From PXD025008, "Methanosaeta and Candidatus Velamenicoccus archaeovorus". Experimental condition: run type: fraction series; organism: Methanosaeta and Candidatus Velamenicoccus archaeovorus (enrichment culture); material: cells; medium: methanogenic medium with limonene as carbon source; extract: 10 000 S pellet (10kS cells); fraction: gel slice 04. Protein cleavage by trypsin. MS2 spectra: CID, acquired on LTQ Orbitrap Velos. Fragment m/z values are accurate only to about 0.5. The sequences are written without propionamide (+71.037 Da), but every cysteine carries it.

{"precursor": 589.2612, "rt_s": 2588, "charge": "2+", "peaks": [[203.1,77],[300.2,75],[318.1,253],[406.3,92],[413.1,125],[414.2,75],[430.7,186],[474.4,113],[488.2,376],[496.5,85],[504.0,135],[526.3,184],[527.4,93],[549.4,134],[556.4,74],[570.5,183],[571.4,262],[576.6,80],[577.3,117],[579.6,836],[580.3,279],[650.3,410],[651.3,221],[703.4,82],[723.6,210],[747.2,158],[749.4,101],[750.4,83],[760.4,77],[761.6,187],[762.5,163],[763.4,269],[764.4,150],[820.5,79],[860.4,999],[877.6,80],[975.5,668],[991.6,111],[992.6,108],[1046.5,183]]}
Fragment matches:
y5: 577.3
y6 +W: 763.4
y7 +P: 860.4
y7(2+): 430.7
y8 +D: 975.5
y8(2+): 488.2
y9 +A: 1046.5
b2 +MA: 203.1
b3 +D: 318.1
b3-18: 300.2
y6+i: 764.4
Peptide: MADPWTDVDK - 99%
Mods: none
Formula: C51H76N12O18S
Calculated mass: 1176.5121 Da
Precursor error: -3.6 ppm
Explained intensity: 41%
Bond coverage: 5 of 9
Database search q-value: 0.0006
Observed mass: 1176.508 Da
Residues whose order the peaks leave open: T6-K10